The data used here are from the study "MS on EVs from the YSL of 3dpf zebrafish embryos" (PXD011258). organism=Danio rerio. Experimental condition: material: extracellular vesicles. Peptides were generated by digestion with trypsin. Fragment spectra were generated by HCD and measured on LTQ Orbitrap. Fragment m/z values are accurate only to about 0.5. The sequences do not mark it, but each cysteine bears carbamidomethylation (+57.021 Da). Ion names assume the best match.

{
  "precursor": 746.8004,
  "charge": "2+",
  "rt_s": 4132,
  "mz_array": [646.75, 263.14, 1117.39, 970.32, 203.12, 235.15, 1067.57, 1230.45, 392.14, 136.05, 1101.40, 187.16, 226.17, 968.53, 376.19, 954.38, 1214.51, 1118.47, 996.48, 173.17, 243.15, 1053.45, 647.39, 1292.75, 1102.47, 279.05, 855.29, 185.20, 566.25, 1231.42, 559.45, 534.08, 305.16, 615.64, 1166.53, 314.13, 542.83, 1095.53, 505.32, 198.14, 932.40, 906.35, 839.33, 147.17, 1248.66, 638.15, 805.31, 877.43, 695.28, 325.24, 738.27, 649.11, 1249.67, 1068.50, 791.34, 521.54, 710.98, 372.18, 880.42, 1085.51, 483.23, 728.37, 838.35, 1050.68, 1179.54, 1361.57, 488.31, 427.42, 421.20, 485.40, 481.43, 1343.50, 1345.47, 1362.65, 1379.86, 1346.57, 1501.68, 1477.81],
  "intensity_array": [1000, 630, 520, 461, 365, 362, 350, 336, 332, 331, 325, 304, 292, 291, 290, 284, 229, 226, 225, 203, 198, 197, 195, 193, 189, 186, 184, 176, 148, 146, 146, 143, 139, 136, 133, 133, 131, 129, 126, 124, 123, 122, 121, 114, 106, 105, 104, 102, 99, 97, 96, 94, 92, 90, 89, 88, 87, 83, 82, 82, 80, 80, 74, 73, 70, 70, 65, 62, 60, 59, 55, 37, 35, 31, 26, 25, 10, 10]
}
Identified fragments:
| m/z | ion |
|---|---|
| 147.17 | y1 +K |
| 305.16 | y3 +TG |
| 566.25 | y5 +NM[Oxidation] |
| 695.28 | y6 +E |
| 855.29 | y7 +C |
| 970.32 | y8 +D |
| 1117.39 | y9 +F |
| 559.45 | y9^2 |
| 1230.45 | y10 +L |
| 615.64 | y10^2 |
| 1361.57 | y11 +M |
| 263.14 | b2 +MM |
| 376.19 | b3 +L |
| 638.15 | b5 +FD |
| 838.35 | y7-17 |
| 1343.50 | y11-18 |
| 505.32 | b4-18 |
| 235.15 | a2 |
| 1118.47 | y9 M+1 |
| 1231.42 | y10 M+1 |
| 1362.65 | y11 M+1 |
Ranked matches:
#1 MMLFDCENM[Oxidation]TGK	99%
Calculated monoisotopic mass: 1491.5866 Da; Mass error: -0.3 ppm; Share of listed intensity explained: 33%; Bond coverage: 9 of 11; Protein: Crystallin, beta A1b (cryba1b, Q6DGY4); Location: 109-120